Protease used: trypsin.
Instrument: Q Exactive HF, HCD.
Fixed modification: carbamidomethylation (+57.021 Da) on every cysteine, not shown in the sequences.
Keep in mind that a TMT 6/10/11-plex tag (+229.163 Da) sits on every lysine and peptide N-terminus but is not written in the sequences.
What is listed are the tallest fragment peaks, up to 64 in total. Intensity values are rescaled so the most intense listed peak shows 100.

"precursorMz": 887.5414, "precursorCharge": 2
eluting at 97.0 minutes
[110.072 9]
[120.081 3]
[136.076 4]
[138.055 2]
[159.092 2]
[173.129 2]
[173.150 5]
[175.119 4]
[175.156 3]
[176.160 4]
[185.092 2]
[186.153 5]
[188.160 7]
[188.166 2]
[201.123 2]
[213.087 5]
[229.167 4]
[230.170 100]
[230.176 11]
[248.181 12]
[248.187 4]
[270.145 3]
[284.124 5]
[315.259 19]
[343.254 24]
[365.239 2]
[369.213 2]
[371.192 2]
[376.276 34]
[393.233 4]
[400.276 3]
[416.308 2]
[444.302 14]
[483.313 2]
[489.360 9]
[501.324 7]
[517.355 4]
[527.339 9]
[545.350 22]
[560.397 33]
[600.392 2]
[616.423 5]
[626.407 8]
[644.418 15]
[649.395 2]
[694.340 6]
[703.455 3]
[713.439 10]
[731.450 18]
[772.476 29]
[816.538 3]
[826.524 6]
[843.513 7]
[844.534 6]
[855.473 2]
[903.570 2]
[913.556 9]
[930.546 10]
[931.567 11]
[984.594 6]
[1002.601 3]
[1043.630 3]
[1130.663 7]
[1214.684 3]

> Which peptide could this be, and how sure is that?
ITTVSLSAPDALK
Conf.: 99%

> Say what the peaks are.
376.276: y1, 489.360: y2, 560.397: y3, 772.476: y5, 843.513: y6, 930.546: y7, 1043.630: y8, 1130.663: y9, 343.254: b1, 444.302: b2, 545.350: b3, 644.418: b4, 731.450: b5, 844.534: b6, 931.567: b7, 1002.601: b8, 1214.684: b10, 527.339: b3-H2O, 626.407: b4-H2O, 713.439: b5-H2O, 826.524: b6-H2O, 913.556: b7-H2O, 984.594: b8-H2O, 315.259: a1, 416.308: a2, 517.355: a3, 616.423: a4, 703.455: a5, 816.538: a6, 903.570: a7, 173.129: int TV-CO, 185.092: int PD-CO, 201.123: int TV, 213.087: int PD, 284.124: int APD, 369.213: int LSAP, 230.170: intact tag

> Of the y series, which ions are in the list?
y1, y2, y3, y5, y6, y7, y8 and y9.